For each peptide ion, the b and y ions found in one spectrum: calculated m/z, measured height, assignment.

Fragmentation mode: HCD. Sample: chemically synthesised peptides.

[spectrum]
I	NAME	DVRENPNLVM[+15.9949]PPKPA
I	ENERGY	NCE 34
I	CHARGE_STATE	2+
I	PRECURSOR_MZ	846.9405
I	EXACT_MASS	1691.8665
m/e | rel. int. | annotation
187.108 | 67 | y(2)
215.103 | 2 | b(2)
315.203 | 6 | y(3)
371.204 | 6 | b(3)
412.255 | 7 | y(4)
413.196 | 17 | b(7)(2+)
469.738 | 32 | b(8)(2+)
500.246 | 4 | b(4)
509.308 | 100 | y(5)
519.272 | 11 | b(9)(2+)
592.790 | 6 | b(10)(2+)
614.289 | 20 | b(5)
656.344 | 9 | y(6)
711.342 | 1 | b(6)
755.412 | 2 | y(7)
789.427 | 8 | y(14)(2+)
802.417 | 3 | b(14)(2+)
825.385 | 22 | b(7)
938.469 | 33 | b(8)
1037.537 | 44 | b(9)
1184.573 | 58 | b(10)

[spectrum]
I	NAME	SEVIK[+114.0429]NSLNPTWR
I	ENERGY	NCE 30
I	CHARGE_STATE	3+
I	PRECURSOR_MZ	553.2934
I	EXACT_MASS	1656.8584
m/e | rel. int. | annotation
175.119 | 10 | y(1)
217.082 | 87 | b(2)
280.153 | 19 | y(4)(2+)
316.150 | 32 | b(3)
337.174 | 3 | y(5)(2+)
361.198 | 6 | y(2)
429.234 | 3 | b(4)
462.246 | 10 | y(3)
559.299 | 100 | y(4)
615.323 | 34 | y(9)(2+)
671.865 | 25 | y(10)(2+)
673.342 | 71 | y(5)
721.399 | 12 | y(11)(2+)
786.426 | 12 | y(6)
872.447 | 4 | b(7)
873.458 | 16 | y(7)
985.531 | 1 | b(8)
987.501 | 23 | y(8)
1229.639 | 4 | y(9)

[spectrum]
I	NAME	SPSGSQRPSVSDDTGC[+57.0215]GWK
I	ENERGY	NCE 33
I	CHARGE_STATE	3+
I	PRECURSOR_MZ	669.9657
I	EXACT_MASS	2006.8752
m/e | rel. int. | annotation
147.113 | 8 | y(1)
185.092 | 26 | b(2)
272.124 | 4 | b(3)
329.146 | 2 | b(4)
333.192 | 4 | y(2)
390.214 | 7 | y(3)
492.249 | 3 | b(10)(2+)
550.244 | 3 | y(4)
607.266 | 8 | y(5)
700.337 | 3 | b(7)
708.313 | 15 | y(6)
732.830 | 4 | y(13)(2+)
796.860 | 6 | y(14)(2+)
840.376 | 11 | y(15)(2+)
868.886 | 47 | y(16)(2+)
912.402 | 100 | y(17)(2+)
938.367 | 5 | y(8)
960.929 | 5 | y(18)(2+)
983.490 | 3 | b(10)
1025.399 | 10 | y(9)
1308.552 | 4 | y(12)

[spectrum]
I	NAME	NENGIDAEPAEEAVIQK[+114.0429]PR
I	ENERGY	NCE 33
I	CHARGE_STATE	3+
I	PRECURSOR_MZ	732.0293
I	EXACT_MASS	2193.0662
m/e | rel. int. | annotation
175.119 | 7 | y(1)
244.093 | 25 | b(2)
272.172 | 33 | y(2)
321.688 | 2 | y(4)(2+)
358.136 | 6 | b(3)
378.230 | 5 | y(5)(2+)
415.157 | 15 | b(4)
427.764 | 1 | y(6)(2+)
514.310 | 35 | y(3)
528.241 | 7 | b(5)
642.368 | 77 | y(4)
643.268 | 3 | b(6)
676.370 | 25 | y(11)(2+)
714.305 | 5 | b(7)
755.452 | 100 | y(5)
833.923 | 1 | y(14)(2+)
843.348 | 18 | b(8)
854.521 | 50 | y(6)
925.558 | 38 | y(7)
940.401 | 1 | b(9)
1011.438 | 4 | b(10)
1054.600 | 24 | y(8)
1140.480 | 6 | b(11)
1183.643 | 16 | y(9)
1254.680 | 7 | y(10)
1340.560 | 2 | b(13)
1351.733 | 38 | y(11)
1480.775 | 2 | y(12)
1551.812 | 1 | y(13)
1666.839 | 2 | y(14)

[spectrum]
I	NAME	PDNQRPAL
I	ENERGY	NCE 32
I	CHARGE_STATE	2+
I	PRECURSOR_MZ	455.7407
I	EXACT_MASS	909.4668
m/e | rel. int. | annotation
132.102 | 25 | y(1)
203.139 | 2 | y(2)
213.087 | 25 | b(2)
300.192 | 13 | y(3)
306.148 | 3 | b(5)(2+)
327.130 | 5 | b(3)
354.675 | 3 | b(6)(2+)
390.193 | 20 | b(7)(2+)
455.188 | 3 | b(4)
584.352 | 14 | y(5)
611.290 | 9 | b(5)
698.394 | 72 | y(6)
779.379 | 8 | b(7)
813.421 | 100 | y(7)

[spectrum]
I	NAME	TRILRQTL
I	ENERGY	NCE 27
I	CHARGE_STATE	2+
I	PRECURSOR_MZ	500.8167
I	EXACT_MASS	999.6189
m/e | rel. int. | annotation
132.102 | 23 | y(1)
233.150 | 37 | y(2)
258.156 | 29 | b(2)
320.716 | 40 | b(5)(2+)
361.208 | 8 | y(3)
371.240 | 7 | b(3)
384.746 | 31 | b(6)(2+)
435.269 | 50 | b(7)(2+)
450.293 | 11 | y(7)(2+)
484.324 | 23 | b(4)
517.309 | 18 | y(4)
630.393 | 39 | y(5)
640.425 | 14 | b(5)
743.477 | 100 | y(6)

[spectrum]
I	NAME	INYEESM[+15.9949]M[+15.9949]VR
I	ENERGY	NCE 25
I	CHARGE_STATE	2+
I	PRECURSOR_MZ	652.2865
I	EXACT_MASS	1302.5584
m/e | rel. int. | annotation
175.119 | 14 | y(1)
228.134 | 100 | b(2)
274.187 | 5 | y(2)
391.198 | 24 | b(3)
421.223 | 8 | y(3)
457.191 | 1 | y(7)(2+)
520.240 | 12 | b(4)
538.723 | 43 | y(8)(2+)
568.258 | 11 | y(4)
595.744 | 21 | y(9)(2+)
649.283 | 5 | b(5)
655.290 | 48 | y(5)
784.333 | 70 | y(6)
913.375 | 64 | y(7)
1030.386 | 1 | b(8)
1076.439 | 90 | y(8)
1129.454 | 3 | b(9)
1190.482 | 16 | y(9)

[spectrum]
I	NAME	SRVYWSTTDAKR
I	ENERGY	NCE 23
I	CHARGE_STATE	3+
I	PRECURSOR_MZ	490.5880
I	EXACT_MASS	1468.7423
m/e | rel. int. | annotation
175.119 | 9 | y(1)
187.629 | 18 | y(3)(2+)
244.140 | 3 | b(2)
245.143 | 9 | y(4)(2+)
295.666 | 39 | y(5)(2+)
303.214 | 7 | y(2)
343.209 | 6 | b(3)
346.190 | 47 | y(6)(2+)
346.679 | 28 | b(5)(2+)
374.251 | 23 | y(3)
389.706 | 36 | y(7)(2+)
390.195 | 23 | b(6)(2+)
440.719 | 5 | b(7)(2+)
482.746 | 20 | y(8)(2+)
489.278 | 69 | y(4)
506.272 | 55 | b(4)
548.757 | 3 | b(9)(2+)
564.278 | 4 | y(9)(2+)
590.326 | 100 | y(5)
613.812 | 5 | y(10)(2+)
691.373 | 49 | y(6)
692.352 | 47 | b(5)
778.405 | 31 | y(7)
779.383 | 40 | b(6)
880.431 | 17 | b(7)
964.485 | 2 | y(8)
981.479 | 3 | b(8)
1096.506 | 6 | b(9)
1167.543 | 2 | b(10)

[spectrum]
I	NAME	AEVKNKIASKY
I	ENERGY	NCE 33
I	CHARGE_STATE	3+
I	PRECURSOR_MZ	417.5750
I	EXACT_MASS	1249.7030
m/e | rel. int. | annotation
182.081 | 50 | y(1)
201.087 | 80 | b(2)
291.168 | 5 | y(5)(2+)
300.155 | 9 | b(3)
310.176 | 45 | y(2)
392.240 | 11 | b(7)(2+)
397.208 | 33 | y(3)
412.237 | 8 | y(7)(2+)
427.758 | 3 | b(8)(2+)
428.250 | 8 | b(4)
468.245 | 100 | y(4)
476.285 | 35 | y(8)(2+)
525.819 | 42 | y(9)(2+)
535.322 | 5 | b(10)(2+)
542.293 | 18 | b(5)
581.329 | 52 | y(5)
590.340 | 10 | y(10)(2+)
670.388 | 22 | b(6)
709.424 | 12 | y(6)
783.472 | 3 | b(7)
823.467 | 32 | y(7)
951.562 | 8 | y(8)